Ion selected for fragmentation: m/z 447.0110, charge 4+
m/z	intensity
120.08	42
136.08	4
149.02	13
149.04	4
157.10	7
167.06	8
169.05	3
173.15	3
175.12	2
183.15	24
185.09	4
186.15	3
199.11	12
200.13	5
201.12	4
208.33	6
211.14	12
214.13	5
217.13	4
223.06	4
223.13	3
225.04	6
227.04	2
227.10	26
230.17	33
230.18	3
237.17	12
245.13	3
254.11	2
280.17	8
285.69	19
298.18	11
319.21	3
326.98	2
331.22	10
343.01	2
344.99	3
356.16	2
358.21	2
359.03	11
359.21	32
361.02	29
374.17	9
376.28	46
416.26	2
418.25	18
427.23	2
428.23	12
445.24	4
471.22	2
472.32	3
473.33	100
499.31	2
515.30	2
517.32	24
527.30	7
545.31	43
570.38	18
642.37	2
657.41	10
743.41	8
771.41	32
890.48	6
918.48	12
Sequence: [TMT6plex]-ESVPEFPLSPPK[TMT6plex] (99%)
Modifications: a TMT 6/10/11-plex tag on the N-terminus and a TMT 6/10/11-plex tag on K12; Theoretical neutral mass: 1784.0126 Da; Explained intensity: 82%; Source protein: Stathmin (STMN1, P16949); Protein positions: 30-41; Organism: Homo sapiens; Neutral mass: 1784.015 Da
Explained peaks:
120.08 immonium F
157.10 int(SP-CO)
183.15 int(PL-CO)
185.09 int(SP)
199.11 int(PE-CO)
201.12 int(LS)
211.14 int(PL)
217.13 int(FP-CO)
227.10 int(PE)
230.17 cleaved tag
237.17 y2²⁺
245.13 int(FP)
280.17 int(PLS-H2O)
285.69 y3²⁺
298.18 int(PLS)
331.22 a1
356.16 int(PEF-H2O)
358.21 int(FPL)
359.21 b1
374.17 int(PEF)
376.28 y1
418.25 a2
428.23 b2-H2O
445.24 int(FPLS)
471.22 int(PEFP)
473.33 y2
517.32 a3
527.30 b3-H2O
545.31 b3
570.38 y3
642.37 b4
657.41 y4
743.41 a5
771.41 b5
890.48 a6
918.48 b6

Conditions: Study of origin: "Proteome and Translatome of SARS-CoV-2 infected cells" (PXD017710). The sample under study is from Homo sapiens. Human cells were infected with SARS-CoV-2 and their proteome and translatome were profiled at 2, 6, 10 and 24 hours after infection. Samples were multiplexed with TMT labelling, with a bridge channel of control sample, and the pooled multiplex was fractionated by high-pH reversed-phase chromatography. Sample conditions: run type: fraction series; material: cells; fraction: 5. Proteolysis was carried out with trypsin. Fragmentation: HCD; instrument: Q Exactive HF.